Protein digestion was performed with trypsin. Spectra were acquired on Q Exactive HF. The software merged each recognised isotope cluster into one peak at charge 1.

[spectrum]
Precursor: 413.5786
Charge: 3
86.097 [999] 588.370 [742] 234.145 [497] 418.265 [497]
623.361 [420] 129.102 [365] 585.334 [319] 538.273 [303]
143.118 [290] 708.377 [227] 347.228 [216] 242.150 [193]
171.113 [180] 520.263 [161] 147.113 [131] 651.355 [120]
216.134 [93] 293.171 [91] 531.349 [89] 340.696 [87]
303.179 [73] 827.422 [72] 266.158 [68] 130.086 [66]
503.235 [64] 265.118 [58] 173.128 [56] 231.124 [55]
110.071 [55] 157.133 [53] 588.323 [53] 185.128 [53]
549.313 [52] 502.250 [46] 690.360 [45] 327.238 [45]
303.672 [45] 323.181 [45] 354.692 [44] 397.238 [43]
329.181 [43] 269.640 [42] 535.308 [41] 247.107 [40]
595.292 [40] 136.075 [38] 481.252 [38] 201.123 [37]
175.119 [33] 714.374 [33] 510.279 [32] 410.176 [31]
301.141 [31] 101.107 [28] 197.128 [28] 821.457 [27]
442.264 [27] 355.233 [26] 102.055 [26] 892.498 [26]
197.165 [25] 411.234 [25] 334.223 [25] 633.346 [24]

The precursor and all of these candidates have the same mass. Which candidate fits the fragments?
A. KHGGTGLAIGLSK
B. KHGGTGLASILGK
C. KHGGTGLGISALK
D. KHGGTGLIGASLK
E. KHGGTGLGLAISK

Final answer: E, KHGGTGLGLAISK. Matches among the b and y ions: 11 for A, 8 for B, 14 for C, 13 for D and 17 for E.

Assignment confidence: confident, 99%
Fragment assignments:
mz,ion
147.113,y1
234.145,y2
347.228,y3
418.265,y4
531.349,y5
588.370,y6
266.158,b2
323.181,b3
481.252,b5
538.273,b6
269.640,b6^2
651.355,b7
708.377,b8
354.692,b8^2
821.457,b9
411.234,b9^2
892.498,b10
129.102,y1-H2O
130.086,y1-NH3
216.134,y2-H2O
201.123,y4-NH3^2
520.263,b6-H2O
633.346,b7-H2O
101.107,a1
510.279,a6
623.361,a7
143.118,int(GL-CO)
157.133,int(LA-CO)
171.113,int(GL)
185.128,int(LA)
242.150,int(GLA)
329.181,int(GTGL)
355.233,int(LGLA)
86.097,Imm-L/I
110.071,Imm-H